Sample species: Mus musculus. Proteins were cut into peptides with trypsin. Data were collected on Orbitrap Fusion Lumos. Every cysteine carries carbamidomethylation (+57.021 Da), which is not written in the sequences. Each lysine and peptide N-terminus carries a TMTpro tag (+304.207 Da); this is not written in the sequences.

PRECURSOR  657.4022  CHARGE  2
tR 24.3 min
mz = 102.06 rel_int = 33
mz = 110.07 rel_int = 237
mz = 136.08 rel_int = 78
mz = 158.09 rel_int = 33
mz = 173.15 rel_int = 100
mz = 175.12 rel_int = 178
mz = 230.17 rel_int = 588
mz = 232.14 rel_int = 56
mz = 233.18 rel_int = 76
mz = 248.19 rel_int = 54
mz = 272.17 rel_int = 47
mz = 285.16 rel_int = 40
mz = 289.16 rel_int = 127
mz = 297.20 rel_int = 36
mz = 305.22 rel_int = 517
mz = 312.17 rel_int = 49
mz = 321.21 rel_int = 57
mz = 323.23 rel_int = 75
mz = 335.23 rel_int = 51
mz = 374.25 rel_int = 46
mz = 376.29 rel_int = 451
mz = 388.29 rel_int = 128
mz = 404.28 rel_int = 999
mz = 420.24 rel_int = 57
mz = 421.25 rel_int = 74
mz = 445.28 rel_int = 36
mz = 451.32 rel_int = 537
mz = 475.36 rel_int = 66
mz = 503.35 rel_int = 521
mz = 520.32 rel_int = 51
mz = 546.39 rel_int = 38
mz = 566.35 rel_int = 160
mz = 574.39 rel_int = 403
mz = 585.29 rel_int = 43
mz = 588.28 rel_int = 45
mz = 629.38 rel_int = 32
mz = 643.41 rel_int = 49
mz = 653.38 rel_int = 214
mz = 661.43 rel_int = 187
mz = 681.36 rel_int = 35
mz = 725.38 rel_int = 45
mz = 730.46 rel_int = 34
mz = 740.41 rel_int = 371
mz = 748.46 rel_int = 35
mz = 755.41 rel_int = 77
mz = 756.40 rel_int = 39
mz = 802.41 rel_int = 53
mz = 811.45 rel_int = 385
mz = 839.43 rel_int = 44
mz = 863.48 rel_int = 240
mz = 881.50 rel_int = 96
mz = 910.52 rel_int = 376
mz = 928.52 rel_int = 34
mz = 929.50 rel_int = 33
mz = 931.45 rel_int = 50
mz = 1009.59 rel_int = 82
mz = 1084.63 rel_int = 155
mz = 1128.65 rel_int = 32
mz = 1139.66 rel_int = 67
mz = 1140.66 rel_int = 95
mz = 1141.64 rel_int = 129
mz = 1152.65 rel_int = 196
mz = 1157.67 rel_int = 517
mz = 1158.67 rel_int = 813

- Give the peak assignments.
  y1 at 451.32, y2 at 566.35, y3 at 653.38, y4 at 740.41, y5 at 811.45, y6 at 910.52, b1 at 404.28, b2 at 503.35, b3 at 574.39, b4 at 661.43, b5 at 748.46, b6 at 863.48, b4-H2O at 643.41, a1 at 376.29, a2 at 475.36, a3 at 546.39, intact tag at 305.22

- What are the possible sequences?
  VVASSDK
Assignment confidence: 99%
Alternatives: none

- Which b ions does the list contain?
  b1, b2, b3, b4, b5 and b6.

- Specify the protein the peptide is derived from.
  Histone lysine acetyltransferase CREBBP (Crebbp, P45481), residues 1362 to 1368 (shared; other genes: 1).

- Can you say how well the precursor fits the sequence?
  +3.9 ppm, based on a calculated m/z of 657.3997.

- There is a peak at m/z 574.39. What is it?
  m/z 574.39, ion b3, the first 3 residues (VVA), charge 1+.